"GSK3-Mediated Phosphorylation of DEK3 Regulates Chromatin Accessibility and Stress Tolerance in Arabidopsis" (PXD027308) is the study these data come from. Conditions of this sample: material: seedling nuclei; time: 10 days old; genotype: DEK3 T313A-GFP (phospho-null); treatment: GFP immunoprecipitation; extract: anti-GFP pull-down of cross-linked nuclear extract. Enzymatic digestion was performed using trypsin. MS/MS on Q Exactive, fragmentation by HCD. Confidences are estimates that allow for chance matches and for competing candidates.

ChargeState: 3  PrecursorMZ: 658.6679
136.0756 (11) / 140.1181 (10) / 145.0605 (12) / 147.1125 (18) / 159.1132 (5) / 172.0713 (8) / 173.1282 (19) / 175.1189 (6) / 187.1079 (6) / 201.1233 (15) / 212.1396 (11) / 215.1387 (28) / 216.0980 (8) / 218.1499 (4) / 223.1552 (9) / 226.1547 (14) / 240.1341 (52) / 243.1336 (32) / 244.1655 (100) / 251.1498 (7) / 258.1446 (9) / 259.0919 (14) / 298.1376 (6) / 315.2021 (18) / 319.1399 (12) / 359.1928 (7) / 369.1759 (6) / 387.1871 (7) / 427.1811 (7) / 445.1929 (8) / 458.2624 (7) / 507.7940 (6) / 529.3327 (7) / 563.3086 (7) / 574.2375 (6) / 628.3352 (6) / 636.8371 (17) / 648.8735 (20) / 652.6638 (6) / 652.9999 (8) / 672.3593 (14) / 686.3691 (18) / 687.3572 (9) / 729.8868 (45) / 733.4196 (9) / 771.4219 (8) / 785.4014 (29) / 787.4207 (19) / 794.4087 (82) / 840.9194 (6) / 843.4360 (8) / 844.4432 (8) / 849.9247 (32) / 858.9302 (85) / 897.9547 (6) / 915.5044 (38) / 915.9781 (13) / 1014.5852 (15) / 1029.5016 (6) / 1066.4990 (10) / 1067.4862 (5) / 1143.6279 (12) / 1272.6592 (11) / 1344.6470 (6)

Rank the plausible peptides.
GSLEESVEEVKEETLAPK
Est. probability: 99%

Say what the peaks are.
y1 +K at 147.1125 | y2 +P at 244.1655 | y3 +A at 315.2021 | y5 +TL at 529.3327 | y7 +EE at 787.4207 | y8^2+ +K at 458.2624 | y9 +V at 1014.5852 | y9^2+ at 507.7940 | y10 +E at 1143.6279 | y11 +E at 1272.6592 | y11^2+ at 636.8371 | y12^2+ +V at 686.3691 | y13^2+ +S at 729.8868 | y14^2+ +E at 794.4087 | y15^2+ +E at 858.9302 | b2 +GS at 145.0605 | b3 +L at 258.1446 | b4 +E at 387.1871 | y2-H2O at 226.1547 | y10-H2O^2+ at 563.3086 | y14-H2O^2+ at 785.4014 | y15-H2O^2+ at 849.9247 | b3-H2O at 240.1341 | b4-H2O at 369.1759 | a4 at 359.1928 | parent-H2O^3+ at 652.6638 | internal SV-CO at 159.1132 | internal SL-CO at 173.1282 | internal SV at 187.1079 | internal SL at 201.1233 | internal TL at 215.1387 | internal LE at 243.1336 | internal EE at 259.0919 | internal EESV at 445.1929 | parent-H2O^3+ isotope at 652.9999